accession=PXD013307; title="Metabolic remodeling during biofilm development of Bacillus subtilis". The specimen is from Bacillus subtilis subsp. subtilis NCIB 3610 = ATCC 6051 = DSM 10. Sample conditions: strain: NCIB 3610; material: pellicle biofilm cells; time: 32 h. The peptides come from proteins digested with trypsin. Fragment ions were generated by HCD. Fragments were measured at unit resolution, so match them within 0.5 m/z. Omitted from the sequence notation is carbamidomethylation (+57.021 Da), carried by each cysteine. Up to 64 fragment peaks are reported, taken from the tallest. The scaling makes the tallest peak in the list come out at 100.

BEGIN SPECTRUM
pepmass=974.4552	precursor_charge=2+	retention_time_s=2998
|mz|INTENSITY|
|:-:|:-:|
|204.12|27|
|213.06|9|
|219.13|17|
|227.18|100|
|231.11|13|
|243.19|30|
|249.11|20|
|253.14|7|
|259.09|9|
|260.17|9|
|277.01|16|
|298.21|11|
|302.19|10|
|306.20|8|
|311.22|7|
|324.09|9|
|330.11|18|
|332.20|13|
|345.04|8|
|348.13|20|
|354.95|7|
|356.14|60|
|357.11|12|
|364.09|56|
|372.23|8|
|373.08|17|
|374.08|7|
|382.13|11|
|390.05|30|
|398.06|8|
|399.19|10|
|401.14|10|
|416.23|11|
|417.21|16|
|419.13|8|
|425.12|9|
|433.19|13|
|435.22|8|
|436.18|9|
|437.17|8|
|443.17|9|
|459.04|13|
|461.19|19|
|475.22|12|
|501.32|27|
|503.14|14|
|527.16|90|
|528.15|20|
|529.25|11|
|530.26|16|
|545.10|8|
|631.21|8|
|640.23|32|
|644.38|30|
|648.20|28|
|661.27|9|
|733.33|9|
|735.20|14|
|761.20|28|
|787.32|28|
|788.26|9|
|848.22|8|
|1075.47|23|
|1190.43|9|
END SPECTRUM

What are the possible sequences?
#1 LLEFASPDCQFIYCGK (99%)

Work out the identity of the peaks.
204.12  y2+
227.18  b2+
356.14  b3+
357.11  b3+ isotope
364.09  y3+
475.22  a4+
503.14  b4+
527.16  y4+
528.15  y4+ isotope
640.23  y5+
644.38  y10++
661.27  b6+
787.32  y6+
788.26  y6+ isotope
1075.47  y8+
1190.43  y9+

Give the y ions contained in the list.
y2, y3, y4, y5, y6, y8, y9 and y10.

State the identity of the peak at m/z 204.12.
That peak, m/z 204.12, is y2+: the last 2 residues (GK), charge 1+.

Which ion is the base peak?
Assignment for m/z 227.18: b2+, i.e. the first 2 residues (LL), charge 1+.